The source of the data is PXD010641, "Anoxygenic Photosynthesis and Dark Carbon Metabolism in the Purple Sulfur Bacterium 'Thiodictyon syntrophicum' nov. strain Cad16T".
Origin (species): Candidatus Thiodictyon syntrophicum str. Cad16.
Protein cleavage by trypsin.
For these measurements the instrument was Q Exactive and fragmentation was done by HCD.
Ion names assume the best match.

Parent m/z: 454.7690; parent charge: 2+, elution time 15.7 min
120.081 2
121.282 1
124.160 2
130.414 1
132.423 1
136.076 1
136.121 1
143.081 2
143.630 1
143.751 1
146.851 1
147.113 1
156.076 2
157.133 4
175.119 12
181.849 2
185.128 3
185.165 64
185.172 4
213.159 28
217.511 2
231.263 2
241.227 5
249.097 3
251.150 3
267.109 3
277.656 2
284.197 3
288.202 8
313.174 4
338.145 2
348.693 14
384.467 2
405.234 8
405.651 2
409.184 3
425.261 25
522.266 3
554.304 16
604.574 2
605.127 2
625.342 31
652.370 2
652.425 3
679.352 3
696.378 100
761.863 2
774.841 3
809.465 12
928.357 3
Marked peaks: 175.119 y1 | 288.202 y2 | 425.261 y3 | 554.304 y4 | 277.656 y4^2 | 625.342 y5 | 313.174 y5^2 | 696.378 y6 | 348.693 y6^2 | 809.465 y7 | 405.234 y7^2 | 213.159 b2 | 284.197 b3 | 679.352 y6-NH3 | 185.165 a2 | 143.081 int. AA | 157.133 int. LA-CO | 185.128 int. LA | 249.097 int. EH-H2O | 251.150 int. HL | 267.109 int. EH | 338.145 int. AEH | 409.184 int. AAEH
Assignment: VLAAEHLR
Confidence: confident, 99%
Elemental formula: C40H69N13O11; Error: -0.6 ppm; Share of listed intensity explained: 87%; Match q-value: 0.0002; Protein match: CrtU (crtU, G3G009); Observed mass: 907.523 Da